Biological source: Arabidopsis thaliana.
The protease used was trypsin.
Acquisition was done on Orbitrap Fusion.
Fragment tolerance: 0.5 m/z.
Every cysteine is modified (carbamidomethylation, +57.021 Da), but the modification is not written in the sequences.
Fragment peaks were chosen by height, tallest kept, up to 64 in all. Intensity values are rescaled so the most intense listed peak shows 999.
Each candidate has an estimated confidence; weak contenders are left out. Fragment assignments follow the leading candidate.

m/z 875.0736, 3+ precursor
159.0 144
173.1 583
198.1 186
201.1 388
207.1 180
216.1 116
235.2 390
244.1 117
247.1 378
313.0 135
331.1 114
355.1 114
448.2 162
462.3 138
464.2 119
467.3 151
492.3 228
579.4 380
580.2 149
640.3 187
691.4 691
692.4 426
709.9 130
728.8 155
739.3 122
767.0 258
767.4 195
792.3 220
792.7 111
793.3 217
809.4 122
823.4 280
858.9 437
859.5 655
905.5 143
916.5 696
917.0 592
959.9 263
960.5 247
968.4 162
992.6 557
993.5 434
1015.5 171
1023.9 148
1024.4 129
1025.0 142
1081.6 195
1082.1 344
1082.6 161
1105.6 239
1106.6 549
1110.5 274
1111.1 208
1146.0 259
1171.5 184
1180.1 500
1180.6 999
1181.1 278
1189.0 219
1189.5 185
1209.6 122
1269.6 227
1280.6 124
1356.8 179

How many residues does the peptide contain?
The peptide has 25 residues.

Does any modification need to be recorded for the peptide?
The answer is no.

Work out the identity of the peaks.
y(2) (247.1), y(5) (462.3), y(8) (792.3), b(4) (355.1), b(5) (492.3), b(6) (579.4), b(9)²⁺ (467.3), b(11) (1209.6), b(12) (1280.6), b(14)²⁺ (767.0), b(15)²⁺ (823.4), b(16)²⁺ (858.9), b(17)²⁺ (916.5), b(18)²⁺ (959.9), b(19)²⁺ (1023.9), b(20)²⁺ (1081.6), b(21)²⁺ (1110.5), b(22)²⁺ (1146.0), b(23)²⁺ (1189.0), b(23)-H2O²⁺ (1180.1), a(9) (905.5), W immonium (159.0), b(6) iso1 (580.2)

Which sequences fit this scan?
IGIAHSPAWFEAHDLADSQDGASID
Confidence: 99%